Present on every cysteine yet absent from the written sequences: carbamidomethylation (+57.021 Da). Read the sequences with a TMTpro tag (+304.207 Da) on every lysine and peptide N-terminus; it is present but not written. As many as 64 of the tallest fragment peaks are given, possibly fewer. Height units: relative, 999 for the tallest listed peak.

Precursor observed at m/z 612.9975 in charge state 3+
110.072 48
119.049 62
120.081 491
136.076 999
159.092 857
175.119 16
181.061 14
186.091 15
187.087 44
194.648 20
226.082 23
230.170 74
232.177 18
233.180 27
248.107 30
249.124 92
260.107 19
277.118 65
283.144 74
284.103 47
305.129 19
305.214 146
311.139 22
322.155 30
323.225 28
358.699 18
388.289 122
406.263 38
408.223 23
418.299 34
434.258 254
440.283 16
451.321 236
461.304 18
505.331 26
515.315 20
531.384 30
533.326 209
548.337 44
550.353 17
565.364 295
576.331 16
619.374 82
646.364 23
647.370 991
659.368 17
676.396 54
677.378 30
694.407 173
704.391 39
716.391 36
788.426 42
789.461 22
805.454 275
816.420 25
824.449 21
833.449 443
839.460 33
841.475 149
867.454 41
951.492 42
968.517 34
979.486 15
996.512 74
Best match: EVNWYFENK [0.99]
Molecular formula: C74[13C]14H127N15[15N]4O23 | Mass error: +0.2 ppm | Intensity explained: 85% | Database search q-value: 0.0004 | Neutral mass: 1835.971 Da
Assigned peaks: y1 at 451.321 | y2 at 565.364 | y3 at 694.407 | y4 at 841.475 | b1 at 434.258 | b2 at 533.326 | b3 at 647.370 | b4 at 833.449 | b5 at 996.512 | y2-NH3 at 548.337 | y3-H2O at 676.396 | y3-NH3 at 677.378 | y4-NH3 at 824.449 | b2-H2O at 515.315 | b4-NH3 at 816.420 | b5-NH3 at 979.486 | a1 at 406.263 | a2 at 505.331 | a3 at 619.374 | a4 at 805.454 | a5 at 968.517 | FE-CO internal at 249.124 | FE internal at 277.118 | YF-CO internal at 283.144 | YF internal at 311.139 | immonium F at 120.081 | immonium Y at 136.076 | immonium W at 159.092 | intact tag at 305.214

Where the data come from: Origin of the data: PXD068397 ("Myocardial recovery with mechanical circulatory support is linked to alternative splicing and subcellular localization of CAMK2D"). The sample was prepared from Homo sapiens. The proteins were cleaved with trypsin. Analysis was carried out on Q Exactive HF-X. Fragment peaks have been charge-reduced to 1+ wherever their charge could be determined.